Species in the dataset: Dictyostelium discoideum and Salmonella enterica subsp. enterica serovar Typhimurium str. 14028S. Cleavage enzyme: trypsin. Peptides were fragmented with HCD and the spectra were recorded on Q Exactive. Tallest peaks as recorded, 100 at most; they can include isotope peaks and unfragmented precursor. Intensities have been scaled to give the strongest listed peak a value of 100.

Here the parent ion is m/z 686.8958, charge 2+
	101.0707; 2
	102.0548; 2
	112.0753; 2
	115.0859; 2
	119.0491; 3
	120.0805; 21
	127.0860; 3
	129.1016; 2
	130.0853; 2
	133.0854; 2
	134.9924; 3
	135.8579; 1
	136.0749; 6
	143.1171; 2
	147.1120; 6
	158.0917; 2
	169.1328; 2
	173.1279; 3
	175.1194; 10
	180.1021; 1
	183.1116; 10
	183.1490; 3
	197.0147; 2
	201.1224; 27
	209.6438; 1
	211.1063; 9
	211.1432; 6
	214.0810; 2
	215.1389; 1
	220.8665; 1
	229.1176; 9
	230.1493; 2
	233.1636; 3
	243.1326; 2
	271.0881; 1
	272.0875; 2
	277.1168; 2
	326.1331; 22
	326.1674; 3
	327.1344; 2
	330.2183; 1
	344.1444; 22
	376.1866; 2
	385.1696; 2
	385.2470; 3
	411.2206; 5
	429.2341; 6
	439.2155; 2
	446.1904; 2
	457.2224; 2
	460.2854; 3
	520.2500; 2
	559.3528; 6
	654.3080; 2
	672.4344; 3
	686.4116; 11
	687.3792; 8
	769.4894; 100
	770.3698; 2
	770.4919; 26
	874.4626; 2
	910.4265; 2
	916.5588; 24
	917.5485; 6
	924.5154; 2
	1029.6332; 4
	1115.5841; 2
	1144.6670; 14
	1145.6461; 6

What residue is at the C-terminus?
Arginine, R.

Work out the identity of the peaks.
a1+: 102.0548
Imm-F: 120.0805
y1-NH3+: 158.0917
y1+: 175.1194
internal PI-CO: 183.1490
a2+: 201.1224
b2-H2O+: 211.1063
internal PI: 211.1432
internal TL: 215.1389
b2+: 229.1176
b3-H2O+: 326.1331
b3-H2O+ isotope: 327.1344
b3+: 344.1444
internal DLF: 376.1866
y7++: 385.2470
a4+: 429.2341
b4-H2O+: 439.2155
b4+: 457.2224
y4+: 460.2854
y5+: 559.3528
y6+: 672.4344
y7+: 769.4894
y7+ isotope: 770.4919
y8+: 916.5588
y9+: 1029.6332
y10+: 1144.6670

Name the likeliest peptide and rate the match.
EVDLFPIVTLAR
ID confidence: 99%

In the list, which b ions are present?
b2, b3 and b4.